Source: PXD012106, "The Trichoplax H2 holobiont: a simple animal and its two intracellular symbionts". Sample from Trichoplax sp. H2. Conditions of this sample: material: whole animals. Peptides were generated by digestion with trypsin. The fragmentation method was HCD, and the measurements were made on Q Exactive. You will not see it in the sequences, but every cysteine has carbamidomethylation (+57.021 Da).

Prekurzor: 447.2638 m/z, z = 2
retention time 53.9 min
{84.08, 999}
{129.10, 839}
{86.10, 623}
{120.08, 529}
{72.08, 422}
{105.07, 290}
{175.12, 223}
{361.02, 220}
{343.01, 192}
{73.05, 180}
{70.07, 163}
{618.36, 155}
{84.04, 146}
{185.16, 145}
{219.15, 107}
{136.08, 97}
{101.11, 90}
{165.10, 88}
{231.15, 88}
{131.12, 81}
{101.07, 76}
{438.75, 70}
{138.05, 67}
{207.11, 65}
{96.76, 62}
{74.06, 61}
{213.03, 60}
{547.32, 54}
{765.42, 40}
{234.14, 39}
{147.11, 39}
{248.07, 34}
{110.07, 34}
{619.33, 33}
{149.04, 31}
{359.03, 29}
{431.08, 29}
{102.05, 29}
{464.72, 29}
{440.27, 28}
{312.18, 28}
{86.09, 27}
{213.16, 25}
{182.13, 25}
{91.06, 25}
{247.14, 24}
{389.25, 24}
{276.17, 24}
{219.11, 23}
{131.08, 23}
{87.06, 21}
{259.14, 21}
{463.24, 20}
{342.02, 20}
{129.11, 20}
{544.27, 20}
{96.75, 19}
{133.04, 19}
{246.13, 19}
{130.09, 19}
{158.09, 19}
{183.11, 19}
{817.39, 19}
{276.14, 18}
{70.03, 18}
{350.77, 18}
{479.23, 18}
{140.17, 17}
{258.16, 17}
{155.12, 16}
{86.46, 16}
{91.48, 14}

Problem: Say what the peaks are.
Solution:
mz,ion
84.08,Imm-K-NH3
86.10,Imm-L/I
120.08,Imm-F
175.12,y1+
618.36,b6+
101.11,a1+
438.75,precursor-NH3++
74.06,Imm-T
547.32,y5+
765.42,y7+
389.25,y3+
276.17,b2+
259.14,b2-NH3+
129.11,Imm-R
158.09,y1-NH3+
258.16,b2-H2O+

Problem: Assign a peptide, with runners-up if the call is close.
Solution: KFASALTR
Estimated confidence: high

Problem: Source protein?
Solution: Luciferin 4-monooxygenase (TRIADDRAFT_56201, B3RXG6, Trichoplax adhaerens), residues 82 to 89; number of other genes with the same peptide: 1.

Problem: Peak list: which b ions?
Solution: b2 and b6.

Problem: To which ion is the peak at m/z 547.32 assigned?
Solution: m/z 547.32 is assigned as y5+, that is, the last 5 residues (SALTR), charge 1+.